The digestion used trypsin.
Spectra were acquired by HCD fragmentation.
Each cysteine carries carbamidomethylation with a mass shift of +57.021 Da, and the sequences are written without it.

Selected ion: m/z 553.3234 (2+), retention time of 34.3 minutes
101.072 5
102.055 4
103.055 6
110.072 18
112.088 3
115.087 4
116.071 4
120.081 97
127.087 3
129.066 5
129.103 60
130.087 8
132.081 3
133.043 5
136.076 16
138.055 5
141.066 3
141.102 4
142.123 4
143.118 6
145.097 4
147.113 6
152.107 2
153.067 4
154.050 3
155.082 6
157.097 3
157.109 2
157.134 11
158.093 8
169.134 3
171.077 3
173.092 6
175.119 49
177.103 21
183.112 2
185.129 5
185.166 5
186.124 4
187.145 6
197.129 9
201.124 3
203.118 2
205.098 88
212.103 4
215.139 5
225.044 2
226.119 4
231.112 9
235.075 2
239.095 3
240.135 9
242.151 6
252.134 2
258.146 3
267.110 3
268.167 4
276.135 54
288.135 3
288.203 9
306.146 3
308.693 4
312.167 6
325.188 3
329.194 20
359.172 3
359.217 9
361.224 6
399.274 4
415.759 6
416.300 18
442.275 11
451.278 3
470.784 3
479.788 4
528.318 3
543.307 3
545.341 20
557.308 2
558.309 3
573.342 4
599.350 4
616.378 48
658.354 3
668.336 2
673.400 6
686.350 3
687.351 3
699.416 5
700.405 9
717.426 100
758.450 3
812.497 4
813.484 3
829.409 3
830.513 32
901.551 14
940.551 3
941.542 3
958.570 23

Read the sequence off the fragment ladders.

The precursor ion at m/z 553.3234 carries charge 2+, so its neutral mass is 1104.632 Da.

From a start of water plus a proton (19.018), the y ions read from the C-terminal end:
y1 175.119: +156.101 = R
y2 288.203: +113.084 = L/I
y3 416.300: +128.097 = K
y4 545.341: +129.041 = E
y5 616.378: +71.037 = A
y6 717.426: +101.048 = T
y7 830.513: +113.087 = L/I
y8 901.551: +71.038 = A
y9 958.570: +57.019 = G
MH+ exceeds the last y ion by 147.07, corresponding to F

Reading the b ions from the N-terminus, with a proton (1.007) as the start:
b2 205.098: +204.091 = possibly F + G (order not shown)
b3 276.135: +71.037 = A

The matched sequence, FGALTAEKLR, has a theoretical mass of 1104.629 Da. Telling L from I takes more than these masses.

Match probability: 99%
Annotation:
  101.072 int. GA-CO
  102.055 imm. E
  112.088 imm. R-NH3
  120.081 imm. F
  129.066 int. GA
  145.097 int. TA-CO
  155.082 int. TA-H2O
  157.109 y1-H2O
  157.134 int. AL-CO
  158.093 y1-NH3
  173.092 int. TA
  175.119 y1
  177.103 a2
  185.129 int. AL
  187.145 int. LT-CO
  197.129 int. LT-H2O
  205.098 b2
  215.139 int. LT
  240.135 int. EK-H2O
  242.151 int. GAL
  258.146 int. EK
  276.135 b3
  288.203 y2
  308.693 y5++
  359.217 y6++
  399.274 y3-NH3
  415.759 y7++
  416.300 y3
  442.275 y8-H2O++
  451.278 y8++
  470.784 y9-H2O++
  479.788 y9++
  528.318 y4-NH3
  545.341 y4
  599.350 y5-NH3
  616.378 y5
  699.416 y6-H2O
  700.405 y6-NH3
  717.426 y6
  812.497 y7-H2O
  813.484 y7-NH3
  830.513 y7
  901.551 y8
  940.551 y9-H2O
  941.542 y9-NH3
  958.570 y9